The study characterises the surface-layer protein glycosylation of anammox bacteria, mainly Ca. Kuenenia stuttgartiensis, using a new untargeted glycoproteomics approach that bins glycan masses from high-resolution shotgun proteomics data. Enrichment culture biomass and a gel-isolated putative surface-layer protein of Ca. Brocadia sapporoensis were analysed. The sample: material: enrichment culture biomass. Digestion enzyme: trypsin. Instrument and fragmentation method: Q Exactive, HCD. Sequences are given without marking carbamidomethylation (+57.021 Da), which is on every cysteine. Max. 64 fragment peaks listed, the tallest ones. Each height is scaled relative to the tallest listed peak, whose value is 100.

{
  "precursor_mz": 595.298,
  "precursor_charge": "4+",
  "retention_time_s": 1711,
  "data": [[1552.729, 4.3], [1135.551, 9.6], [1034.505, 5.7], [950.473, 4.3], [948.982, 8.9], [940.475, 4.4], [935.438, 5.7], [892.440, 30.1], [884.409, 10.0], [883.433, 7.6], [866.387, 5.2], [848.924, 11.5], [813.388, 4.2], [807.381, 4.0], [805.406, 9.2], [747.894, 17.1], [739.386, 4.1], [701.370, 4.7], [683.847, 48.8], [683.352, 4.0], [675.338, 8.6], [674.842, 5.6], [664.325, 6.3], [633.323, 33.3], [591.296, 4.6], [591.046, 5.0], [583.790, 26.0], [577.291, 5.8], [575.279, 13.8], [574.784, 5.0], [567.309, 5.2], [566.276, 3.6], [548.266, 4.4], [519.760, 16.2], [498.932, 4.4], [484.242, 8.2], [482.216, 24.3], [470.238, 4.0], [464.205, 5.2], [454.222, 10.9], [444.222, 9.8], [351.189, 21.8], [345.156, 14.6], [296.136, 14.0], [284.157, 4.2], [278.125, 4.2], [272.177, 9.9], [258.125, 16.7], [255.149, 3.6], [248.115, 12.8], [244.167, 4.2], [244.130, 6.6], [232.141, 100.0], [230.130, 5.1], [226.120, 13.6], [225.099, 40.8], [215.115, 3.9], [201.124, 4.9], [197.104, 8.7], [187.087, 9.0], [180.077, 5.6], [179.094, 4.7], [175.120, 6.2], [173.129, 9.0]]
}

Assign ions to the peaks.
  173.13 internal IS-28
  175.12 y1
  197.10 a2
  201.12 internal IS
  215.12 y2-17
  225.10 b2
  230.13 internal AW-28
  232.14 y2
  244.13 internal DK
  258.13 internal AW
  278.13 b3-18
  296.14 b3
  345.16 internal SAW
  351.19 y6^2
  444.22 y4
  454.22 a4
  464.21 b4-18
  470.24 internal TRPD
  482.22 b4
  484.24 y8^2
  498.93 y13^3
  519.76 y9^2
  548.27 b10-18^2
  574.78 y10-18^2
  575.28 y10-17^2
  577.29 b5-18
  583.79 y10^2
  591.05 precursor-17^4
  591.30 precursor-17^4 13C
  633.32 y11^2
  664.33 b6-18
  674.84 y12-18^2
  675.34 y12-17^2
  683.85 y12^2
  701.37 y6
  739.39 y13-17^2
  747.89 y13^2
  805.41 y14^2
  813.39 y7-17
  848.92 y15^2
  866.39 b8-18
  883.43 y16-18^2
  892.44 y16^2
  940.48 y17-17^2
  948.98 y17^2

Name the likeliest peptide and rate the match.
HSAWISSDKTVQAHETRPDGR 0.99

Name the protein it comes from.
Nitrite oxidoreductase subunit A (narG, Q1PZD8, Kuenenia stuttgartiensis), residues 1020 to 1040.

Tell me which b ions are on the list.
b2, b3 and b4.

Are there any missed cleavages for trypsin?
Yes, 1: after K9.

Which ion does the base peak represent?
At m/z 232.141 the ion is y2, which denotes the last 2 residues (GR), charge 1+.